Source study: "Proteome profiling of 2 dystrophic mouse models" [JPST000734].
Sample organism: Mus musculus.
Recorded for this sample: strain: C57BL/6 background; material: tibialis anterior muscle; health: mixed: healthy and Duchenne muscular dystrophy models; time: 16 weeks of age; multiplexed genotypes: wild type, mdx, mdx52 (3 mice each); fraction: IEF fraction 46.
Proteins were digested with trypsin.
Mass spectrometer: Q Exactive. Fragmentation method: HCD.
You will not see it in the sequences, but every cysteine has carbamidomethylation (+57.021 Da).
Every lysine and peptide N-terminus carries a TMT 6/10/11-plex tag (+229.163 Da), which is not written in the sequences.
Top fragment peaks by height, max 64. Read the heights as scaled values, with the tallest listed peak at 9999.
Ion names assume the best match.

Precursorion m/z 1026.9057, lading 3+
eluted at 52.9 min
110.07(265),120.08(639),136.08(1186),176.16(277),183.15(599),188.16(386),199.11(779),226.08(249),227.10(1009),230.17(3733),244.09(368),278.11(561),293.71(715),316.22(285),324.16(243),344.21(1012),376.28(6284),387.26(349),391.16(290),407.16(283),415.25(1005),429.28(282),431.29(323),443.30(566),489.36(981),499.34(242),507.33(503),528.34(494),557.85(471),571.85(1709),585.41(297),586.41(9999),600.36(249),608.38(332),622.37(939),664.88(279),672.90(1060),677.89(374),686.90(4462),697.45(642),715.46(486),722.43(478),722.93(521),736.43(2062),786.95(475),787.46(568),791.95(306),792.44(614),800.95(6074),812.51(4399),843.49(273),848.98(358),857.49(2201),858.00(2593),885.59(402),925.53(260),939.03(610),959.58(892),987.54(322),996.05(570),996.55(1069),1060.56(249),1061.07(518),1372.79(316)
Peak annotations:
m/z 120.08: imm. F
m/z 136.08: imm. Y
m/z 199.11: int PE-CO
m/z 226.08: int NE-H2O
m/z 227.10: int PE
m/z 230.17: whole tag
m/z 244.09: int NE
m/z 278.11: int YN
m/z 293.71: y3^2+
m/z 316.22: a1
m/z 324.16: int PEP
m/z 344.21: b1
m/z 376.28: y1
m/z 387.26: a2
m/z 391.16: int NEF
m/z 407.16: int YNE
m/z 415.25: b2
m/z 443.30: b4^2+
m/z 489.36: y2
m/z 507.33: b5^2+
m/z 528.34: b3
m/z 571.85: b6^2+
m/z 586.41: y3
m/z 622.37: b7^2+
m/z 677.89: b8-H2O^2+
m/z 686.90: b8^2+
m/z 697.45: y4-H2O
m/z 715.46: y4
m/z 736.43: b9^2+
m/z 791.95: b10-H2O^2+
m/z 792.44: b10-NH3^2+
m/z 800.95: b10^2+
m/z 812.51: y5
m/z 848.98: b11-NH3^2+
m/z 857.49: b11^2+
m/z 858.00: b11^2+ M+1
m/z 885.59: b4
m/z 939.03: b12^2+
m/z 959.58: y6
m/z 987.54: b13-NH3^2+
m/z 996.05: b13^2+
m/z 996.55: b13^2+ M+1
m/z 1060.56: b14^2+
m/z 1061.07: b14^2+ M+1
m/z 1372.79: b8
Rank 1: NALKQETEVELYNEFPEPIK [very high, 99%]
Modifications: only the fixed ones
Formula: C132[13C]12H227N28[15N]3O42
Intensity explained: 89%
Backbone bonds with an ion: 19 of 19
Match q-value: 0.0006
Taxon: Mus musculus